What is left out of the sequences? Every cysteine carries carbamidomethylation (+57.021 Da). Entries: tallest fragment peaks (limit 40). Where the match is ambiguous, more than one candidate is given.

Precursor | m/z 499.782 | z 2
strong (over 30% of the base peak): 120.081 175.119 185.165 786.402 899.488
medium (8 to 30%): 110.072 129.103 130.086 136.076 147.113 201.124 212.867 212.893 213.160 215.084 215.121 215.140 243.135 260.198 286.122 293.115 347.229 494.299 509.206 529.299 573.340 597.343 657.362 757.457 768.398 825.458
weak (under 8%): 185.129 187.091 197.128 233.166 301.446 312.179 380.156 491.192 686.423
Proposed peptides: {"VLEYFSLK": "99%"}
Modified residues: none | Monoisotopic mass: 997.5484 Da | Matched intensity: 64% | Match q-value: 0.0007 | Protein match: Endoplasmic reticulum resident protein 27 isoform X1 (erp27, A0AC58JSX4) | Location: 254-261 | Protein's organism: Danio rerio | Precursor neutral mass: 997.549 Da | Residues the ladder does not order: none
Fragment ions:
147.11,y1 +K
260.20,y2 +L
347.23,y3 +S
494.30,y4 +F
657.36,y5 +Y
786.40,y6 +E
899.49,y7 +L
213.16,b2 +VL
129.10,y1-H2O
130.09,y1-NH3
768.40,y6-H2O
185.17,a2
201.12,internal SL
215.14,internal LE-CO
243.14,internal LE
293.12,internal EY
120.08,imm(F)
136.08,imm(Y)

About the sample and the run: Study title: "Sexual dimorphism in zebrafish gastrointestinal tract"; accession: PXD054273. The sample was prepared from Danio rerio. The proteins had been digested by trypsin. Instrument and fragmentation method: Q Exactive HF, HCD.